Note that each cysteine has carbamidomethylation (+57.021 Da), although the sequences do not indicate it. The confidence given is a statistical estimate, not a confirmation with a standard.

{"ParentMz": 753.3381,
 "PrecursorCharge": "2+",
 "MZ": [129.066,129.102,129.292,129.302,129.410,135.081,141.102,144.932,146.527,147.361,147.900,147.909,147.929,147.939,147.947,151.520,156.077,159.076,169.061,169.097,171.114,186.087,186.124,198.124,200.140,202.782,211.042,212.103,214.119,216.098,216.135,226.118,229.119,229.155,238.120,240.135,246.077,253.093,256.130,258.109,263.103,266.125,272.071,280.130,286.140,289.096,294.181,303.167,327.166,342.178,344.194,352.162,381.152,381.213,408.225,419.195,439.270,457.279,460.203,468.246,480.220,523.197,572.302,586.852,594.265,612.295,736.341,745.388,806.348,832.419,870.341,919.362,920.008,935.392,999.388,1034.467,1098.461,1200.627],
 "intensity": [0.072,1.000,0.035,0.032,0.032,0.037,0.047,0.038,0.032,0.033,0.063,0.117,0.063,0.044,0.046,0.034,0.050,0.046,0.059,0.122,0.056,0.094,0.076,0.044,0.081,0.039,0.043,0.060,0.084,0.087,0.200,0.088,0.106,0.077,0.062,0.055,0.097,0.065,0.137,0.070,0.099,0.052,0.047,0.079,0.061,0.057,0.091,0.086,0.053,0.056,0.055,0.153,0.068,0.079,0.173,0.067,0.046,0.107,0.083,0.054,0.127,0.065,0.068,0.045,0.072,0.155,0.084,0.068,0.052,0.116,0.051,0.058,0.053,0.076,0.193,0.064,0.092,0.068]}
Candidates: {"VDHQNM[+15.9949]EEVKNF": 0.99}
PTMs: oxidation on M6; Intensity explained: 17%; Bonds covered: 7 of 11; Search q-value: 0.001; From protein: Dehydrogenase/reductase SDR family member 1 (dhs-9, Q9N538); Protein's organism: Caenorhabditis elegans; Stretches of unproven order: V1-H3, M6-E7, N11-F12
Identified fragments: 263.103 is y2-NH3; 280.130 is y2; 352.162 is b3; 408.225 is y3; 480.220 is b4; 594.265 is b5; 806.348 is b7-CH4SO; 870.341 is b7; 935.392 is b8-CH4SO; 999.388 is b8; 1098.461 is b9

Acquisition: Derived from Caenorhabditis elegans. Sample details: strain: syp-4::ha(ie29); gfp::cosa-1(meIs8); genotype: HA-tagged SYP-4, GFP-tagged COSA-1; material: meiotic nuclei from germline; time: young adult (48 hours after L1); medium: peptone-enriched nematode growth medium with E. coli OP50; treatment: bait: anti-HA antibody (SYP-4::HA); extract: anti-HA immunoprecipitation, in-gel digestion. Proteins were digested with chymotrypsin.